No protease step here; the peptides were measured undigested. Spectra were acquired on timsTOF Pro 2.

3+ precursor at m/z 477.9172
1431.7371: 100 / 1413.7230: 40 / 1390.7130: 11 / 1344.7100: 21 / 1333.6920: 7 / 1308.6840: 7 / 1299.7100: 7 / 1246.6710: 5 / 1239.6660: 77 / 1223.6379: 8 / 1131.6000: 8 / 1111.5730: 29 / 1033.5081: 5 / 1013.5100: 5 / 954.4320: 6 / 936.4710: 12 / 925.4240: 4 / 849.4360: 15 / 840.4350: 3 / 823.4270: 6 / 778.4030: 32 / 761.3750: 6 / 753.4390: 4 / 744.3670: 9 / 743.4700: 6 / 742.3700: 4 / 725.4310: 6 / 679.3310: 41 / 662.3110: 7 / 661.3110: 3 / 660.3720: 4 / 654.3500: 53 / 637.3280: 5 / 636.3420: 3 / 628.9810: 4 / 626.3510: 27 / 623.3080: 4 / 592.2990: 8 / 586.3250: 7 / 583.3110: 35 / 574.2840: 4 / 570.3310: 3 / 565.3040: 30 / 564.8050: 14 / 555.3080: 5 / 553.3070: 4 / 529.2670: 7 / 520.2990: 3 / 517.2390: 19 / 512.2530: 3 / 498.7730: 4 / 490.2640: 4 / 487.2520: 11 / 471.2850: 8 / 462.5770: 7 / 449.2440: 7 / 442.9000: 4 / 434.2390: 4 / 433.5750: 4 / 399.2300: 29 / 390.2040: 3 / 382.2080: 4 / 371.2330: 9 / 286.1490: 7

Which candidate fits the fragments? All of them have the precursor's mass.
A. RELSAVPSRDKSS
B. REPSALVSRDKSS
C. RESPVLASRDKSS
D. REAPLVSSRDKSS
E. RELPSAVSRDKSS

E, sequence RELPSAVSRDKSS. Matches among the b and y ions: 10 for A, 10 for B, 8 for C, 8 for D and 14 for E.

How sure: 99%
Labelled peaks: p = 1431.7371; b11 = 1239.6660; b6 = 654.3500; y6 = 679.3310; b5 = 583.3110; y7 = 778.4030; b5-H2O = 565.3040; b10 = 1111.5730; b3 = 399.2300; a6 = 626.3510; y8 = 849.4360; y11-H2O^2+ = 564.8050; y9 = 936.4710; internal SRDK = 487.2520; a3 = 371.2330; y5 = 592.2990; b12-H2O = 1308.6840; y6-NH3 = 662.3110; b2 = 286.1490; y7-NH3 = 761.3750; b8-NH3 = 823.4270; b6-NH3 = 637.3280; y10 = 1033.5081; y5-H2O = 574.2840; b9^2+ = 498.7730; b9-NH3^2+ = 490.2640; b3-NH3 = 382.2080; b8 = 840.4350; y6-H2O = 661.3110; b6-H2O = 636.3420